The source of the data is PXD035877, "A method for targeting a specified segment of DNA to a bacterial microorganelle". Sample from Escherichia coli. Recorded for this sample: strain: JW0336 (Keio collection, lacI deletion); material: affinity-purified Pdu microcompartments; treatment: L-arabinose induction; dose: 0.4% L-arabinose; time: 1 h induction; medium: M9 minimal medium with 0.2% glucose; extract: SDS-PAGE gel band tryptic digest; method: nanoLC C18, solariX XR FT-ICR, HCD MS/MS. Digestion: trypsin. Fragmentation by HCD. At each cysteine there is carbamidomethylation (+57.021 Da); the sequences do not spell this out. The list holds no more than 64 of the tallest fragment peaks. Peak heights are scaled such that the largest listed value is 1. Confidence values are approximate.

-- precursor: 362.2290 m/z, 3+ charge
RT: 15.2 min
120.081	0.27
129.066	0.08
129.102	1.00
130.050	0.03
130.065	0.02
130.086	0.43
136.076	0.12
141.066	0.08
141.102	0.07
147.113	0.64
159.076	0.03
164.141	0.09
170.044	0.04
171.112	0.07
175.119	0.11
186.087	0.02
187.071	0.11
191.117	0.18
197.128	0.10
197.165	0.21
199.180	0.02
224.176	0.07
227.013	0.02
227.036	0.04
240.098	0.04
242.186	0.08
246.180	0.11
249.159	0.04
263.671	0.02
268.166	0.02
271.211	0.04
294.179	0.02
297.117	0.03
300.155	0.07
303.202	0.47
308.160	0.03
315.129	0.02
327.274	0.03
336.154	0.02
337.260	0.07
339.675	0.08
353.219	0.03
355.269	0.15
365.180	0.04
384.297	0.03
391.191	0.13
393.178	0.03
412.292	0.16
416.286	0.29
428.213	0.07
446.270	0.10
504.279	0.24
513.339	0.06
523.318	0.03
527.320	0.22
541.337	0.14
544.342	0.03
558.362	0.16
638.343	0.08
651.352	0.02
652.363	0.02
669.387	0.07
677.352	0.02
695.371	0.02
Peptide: KIIGEQLGVK
How sure: confident, 99%
Close rivals: none
Modified residues: none; Theoretical neutral mass: 1083.6652 Da; Precursor mass error: -0.0 ppm; Share of listed intensity explained: 63%; Protein's organism: Escherichia coli; Precursor neutral mass: 1083.665 Da; Order taken from the database: K1-I2
Peaks accounted for:
mz,ion
129.102,y1-18
147.113,y1
303.202,y3
130.086,y1-17
416.286,y4
527.320,y5-17
412.292,b4
355.269,b3
541.337,b5
246.180,y2
187.071,int. GE
242.186,b2
669.387,b6
224.176,b2-18
428.213,int. IGEQ
337.260,b3-18
171.112,int. IG
300.155,int. IGE
513.339,a5
327.274,a3
159.076,int. GE-28
384.297,a4
297.117,int. GEQ-18
544.342,y5
523.318,b5-18
315.129,int. GEQ
652.363,b6-17